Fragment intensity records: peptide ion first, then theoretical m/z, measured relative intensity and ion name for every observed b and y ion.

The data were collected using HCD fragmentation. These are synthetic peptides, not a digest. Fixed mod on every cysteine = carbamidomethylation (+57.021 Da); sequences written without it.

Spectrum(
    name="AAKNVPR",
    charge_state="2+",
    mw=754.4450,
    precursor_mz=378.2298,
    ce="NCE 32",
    ions=[
    (143.081,6,"b2"),
    (175.119,24,"y1"),
    (272.172,24,"y2"),
    (307.193,20,"y5²⁺"),
    (342.711,10,"y6²⁺"),
    (371.240,20,"y3"),
    (485.283,100,"y4"),
    (613.378,38,"y5"),
    (684.415,9,"y6")
]
)

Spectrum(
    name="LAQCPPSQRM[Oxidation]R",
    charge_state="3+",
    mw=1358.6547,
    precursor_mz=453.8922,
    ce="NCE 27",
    ions=[
    (175.119,1,"y1"),
    (185.128,18,"b2"),
    (313.187,5,"b3"),
    (395.703,5,"y6²⁺"),
    (444.229,58,"y7²⁺"),
    (473.218,1,"b4"),
    (524.245,57,"y8²⁺"),
    (588.274,100,"y9²⁺"),
    (623.793,84,"y10²⁺")
]
)

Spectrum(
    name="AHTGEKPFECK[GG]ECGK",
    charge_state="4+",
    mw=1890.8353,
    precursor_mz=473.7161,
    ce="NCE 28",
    ions=[
    (147.113,7,"y1"),
    (204.134,27,"y2"),
    (209.103,100,"b2"),
    (310.151,18,"b3"),
    (312.659,3,"b6²⁺"),
    (361.185,4,"b7²⁺"),
    (364.165,54,"y3"),
    (367.172,3,"b4"),
    (368.176,3,"y5²⁺"),
    (391.167,3,"y8³⁺"),
    (423.518,16,"y9³⁺"),
    (434.719,4,"b8²⁺"),
    (466.216,3,"y10³⁺"),
    (467.219,3,"b11³⁺"),
    (493.208,55,"y4"),
    (496.215,22,"b5"),
    (499.241,12,"b9²⁺"),
    (509.231,6,"y11³⁺"),
    (510.233,7,"b12³⁺"),
    (528.238,6,"y12³⁺"),
    (561.920,26,"y13³⁺"),
    (563.577,14,"b13³⁺"),
    (579.256,13,"b10²⁺"),
    (582.584,10,"b14³⁺"),
    (586.247,6,"y8²⁺"),
    (607.607,8,"y14³⁺"),
    (624.310,14,"b6"),
    (634.774,43,"y9²⁺"),
    (698.821,6,"y10²⁺"),
    (735.345,17,"y5"),
    (763.342,11,"y11²⁺"),
    (791.853,11,"y12²⁺"),
    (895.376,7,"y6")
]
)

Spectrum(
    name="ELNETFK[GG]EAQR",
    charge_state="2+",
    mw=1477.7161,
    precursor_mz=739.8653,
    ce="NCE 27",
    ions=[
    (175.119,19,"y1"),
    (243.134,15,"b2"),
    (303.178,18,"y2"),
    (357.177,18,"b3"),
    (374.215,33,"y3"),
    (446.735,3,"y6²⁺"),
    (486.219,14,"b4"),
    (497.259,10,"y7²⁺"),
    (503.257,56,"y4"),
    (553.262,4,"b8²⁺"),
    (561.781,13,"y8²⁺"),
    (587.267,8,"b5"),
    (618.802,47,"y9²⁺"),
    (675.344,11,"y10²⁺"),
    (734.336,6,"b6"),
    (745.395,67,"y5"),
    (892.464,86,"y6"),
    (976.473,11,"b7"),
    (993.511,100,"y7"),
    (1105.516,5,"b8"),
    (1122.554,40,"y8"),
    (1176.553,3,"b9"),
    (1236.597,38,"y9"),
    (1304.612,2,"b10")
]
)

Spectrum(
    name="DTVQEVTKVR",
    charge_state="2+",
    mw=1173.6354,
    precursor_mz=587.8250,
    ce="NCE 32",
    ions=[
    (175.119,31,"y1"),
    (217.082,24,"b2"),
    (274.187,9,"y2"),
    (316.150,5,"b3"),
    (402.282,5,"y3"),
    (430.253,15,"y7²⁺"),
    (479.788,25,"y8²⁺"),
    (503.330,28,"y4"),
    (530.311,15,"y9²⁺"),
    (573.251,8,"b5"),
    (602.398,40,"y5"),
    (731.441,83,"y6"),
    (859.500,100,"y7"),
    (958.568,22,"y8")
]
)

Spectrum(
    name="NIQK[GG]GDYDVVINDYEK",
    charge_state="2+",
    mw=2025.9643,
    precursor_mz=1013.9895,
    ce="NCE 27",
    ions=[
    (147.113,6,"y1"),
    (228.134,22,"b2"),
    (276.155,8,"y2"),
    (356.193,26,"b3"),
    (439.219,13,"y3"),
    (554.246,13,"y4"),
    (598.331,26,"b4"),
    (655.352,2,"b5"),
    (668.289,54,"y5"),
    (770.379,7,"b6"),
    (781.373,61,"y6"),
    (836.397,20,"y13²⁺"),
    (880.441,49,"y7"),
    (900.426,46,"y14²⁺"),
    (933.442,8,"b7"),
    (956.968,37,"y15²⁺"),
    (979.509,22,"y8"),
    (1048.469,6,"b8"),
    (1094.536,24,"y9"),
    (1147.538,14,"b9"),
    (1246.606,17,"b10"),
    (1257.600,26,"y10"),
    (1359.690,10,"b11"),
    (1372.627,17,"y11"),
    (1429.648,100,"y12"),
    (1671.786,32,"y13"),
    (1799.845,4,"y14")
]
)

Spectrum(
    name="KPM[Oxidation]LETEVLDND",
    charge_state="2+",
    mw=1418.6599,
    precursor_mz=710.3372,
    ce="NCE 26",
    ions=[
    (226.155,4,"b2"),
    (248.088,41,"y2"),
    (363.115,22,"y3"),
    (423.207,7,"b7²⁺"),
    (472.742,13,"b8²⁺"),
    (476.199,17,"y4"),
    (486.274,3,"b4"),
    (529.284,7,"b9²⁺"),
    (575.267,2,"y5"),
    (586.797,7,"b10²⁺"),
    (615.317,9,"b5"),
    (643.818,2,"b11²⁺"),
    (716.365,5,"b6"),
    (845.407,50,"b7"),
    (944.476,100,"b8"),
    (1057.560,43,"b9"),
    (1172.587,27,"b10")
]
)

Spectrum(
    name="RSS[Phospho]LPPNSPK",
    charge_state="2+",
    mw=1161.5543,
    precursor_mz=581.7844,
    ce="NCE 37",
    ions=[
    (147.113,24,"y1"),
    (244.140,14,"b2"),
    (244.166,100,"y2"),
    (331.198,32,"y3"),
    (524.223,5,"b4"),
    (542.293,30,"y5"),
    (639.346,44,"y6"),
    (752.430,16,"y7"),
    (832.371,11,"b7"),
    (919.428,10,"y8")
]
)

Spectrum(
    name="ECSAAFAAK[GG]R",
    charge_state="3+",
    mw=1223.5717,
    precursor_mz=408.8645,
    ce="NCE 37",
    ions=[
    (175.119,43,"y1"),
    (244.651,2,"y3²⁺"),
    (280.169,1,"y4²⁺"),
    (290.081,10,"b2"),
    (377.113,6,"b3"),
    (417.257,27,"y2"),
    (448.150,6,"b4"),
    (488.294,85,"y3"),
    (519.187,7,"b5"),
    (559.331,100,"y4"),
    (706.399,25,"y5"),
    (777.437,11,"y6"),
    (848.474,2,"y7")
]
)